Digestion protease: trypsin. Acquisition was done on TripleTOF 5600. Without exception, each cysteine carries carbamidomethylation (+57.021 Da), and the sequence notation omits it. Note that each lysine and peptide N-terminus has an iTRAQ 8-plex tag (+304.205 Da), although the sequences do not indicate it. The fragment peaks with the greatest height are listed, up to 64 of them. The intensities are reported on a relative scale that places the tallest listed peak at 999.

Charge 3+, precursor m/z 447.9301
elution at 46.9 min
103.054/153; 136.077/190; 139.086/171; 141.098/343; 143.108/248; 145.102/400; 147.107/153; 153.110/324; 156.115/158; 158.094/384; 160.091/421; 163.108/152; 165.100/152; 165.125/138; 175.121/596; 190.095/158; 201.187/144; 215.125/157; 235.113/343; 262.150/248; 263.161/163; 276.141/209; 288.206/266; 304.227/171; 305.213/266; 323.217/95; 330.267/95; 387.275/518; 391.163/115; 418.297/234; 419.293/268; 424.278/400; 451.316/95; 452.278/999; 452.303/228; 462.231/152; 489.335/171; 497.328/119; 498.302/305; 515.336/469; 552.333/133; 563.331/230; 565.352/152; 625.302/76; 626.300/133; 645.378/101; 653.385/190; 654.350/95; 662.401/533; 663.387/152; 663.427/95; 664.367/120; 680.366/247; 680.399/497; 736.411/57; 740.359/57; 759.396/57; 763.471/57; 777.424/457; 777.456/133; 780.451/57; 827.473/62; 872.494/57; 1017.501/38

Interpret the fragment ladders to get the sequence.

The precursor is at m/z 447.9301, its charge is 3+, and its neutral mass is 1340.768 Da.

y fragments, read from the C-terminus, starting with one water and one proton (19.018):
y1 175.121: +156.103 = R
y2 288.206: +113.085 = L/I
y3 387.275: +99.069 = V
y4 515.336: +128.061 = Q
y5 662.401: +147.065 = F
y6 777.424: +115.023 = D
Final y -> MH+: 564.35 = tentatively F + L/I, after taking off the terminal +304.21, order unknown

b ladder from the N-terminus, baseline proton = 1.007:
b? 680.399: +679.392 = a gap that this step does not resolve
b? 827.473: +147.074 = F

Partial sequence: <gap 564.35>DFQVLR. L is written for L/I.

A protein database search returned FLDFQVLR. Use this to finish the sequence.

The gap of 564.35 is [iTRAQ8plex]-FL, calculated 564.358.
The whole peptide comes to 1340.776 Da, against 1340.768 measured.

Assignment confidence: 99%
Peak annotations: y1-NH3 at 158.094; y1 at 175.121; y2 at 288.206; intact tag at 305.213; y3 at 387.275; internal DFQ at 391.163; y4-H2O at 497.328; y4-NH3 at 498.302; y4 at 515.336; y5-NH3 at 645.378; y5 at 662.401; b3 at 680.399; y6 at 777.424; b4 at 827.473